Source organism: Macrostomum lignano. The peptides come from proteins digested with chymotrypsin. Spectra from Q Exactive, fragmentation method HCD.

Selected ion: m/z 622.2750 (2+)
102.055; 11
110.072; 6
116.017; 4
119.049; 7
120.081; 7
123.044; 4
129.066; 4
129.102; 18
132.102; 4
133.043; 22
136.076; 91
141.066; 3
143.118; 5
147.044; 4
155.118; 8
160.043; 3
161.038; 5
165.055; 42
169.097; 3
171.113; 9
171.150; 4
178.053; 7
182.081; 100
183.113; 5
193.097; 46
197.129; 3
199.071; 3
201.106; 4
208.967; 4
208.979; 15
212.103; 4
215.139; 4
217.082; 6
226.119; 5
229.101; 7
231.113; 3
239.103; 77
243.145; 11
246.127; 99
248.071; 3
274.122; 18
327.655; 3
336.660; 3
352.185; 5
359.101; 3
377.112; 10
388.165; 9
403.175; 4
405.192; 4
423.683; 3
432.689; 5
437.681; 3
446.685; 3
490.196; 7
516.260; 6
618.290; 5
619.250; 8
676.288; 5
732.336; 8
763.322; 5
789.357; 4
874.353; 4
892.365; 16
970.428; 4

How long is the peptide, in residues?
It has 10 residues.

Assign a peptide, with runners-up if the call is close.
C(+57.02)INKC(+57.02)SELGY, probability 99%

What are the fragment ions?
imm E (102.06), a1 (133.04), imm Y (136.08), int(LG-CO) (143.12), int(LG) (171.11), y1 (182.08), int(SE-H2O) (199.07), int(SE) (217.08), y2 (239.10), int(NK) (243.15), a2 (246.13), int(C(+57.02)S) (248.07), b2 (274.12), y3 (352.19), int(C(+57.02)SE-H2O) (359.10), int(C(+57.02)SE) (377.11), b3 (388.17), int(NKC(+57.02)) (403.18), b7-H2O²⁺ (437.68), b7²⁺ (446.69), int(C(+57.02)SEL) (490.20), b4 (516.26), b5 (676.29), b6 (763.32), b7-H2O (874.35), b7 (892.37), y8 (970.43)

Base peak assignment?
m/z 182.081 is assigned as y1, that is, the last residue (Y), charge 1+.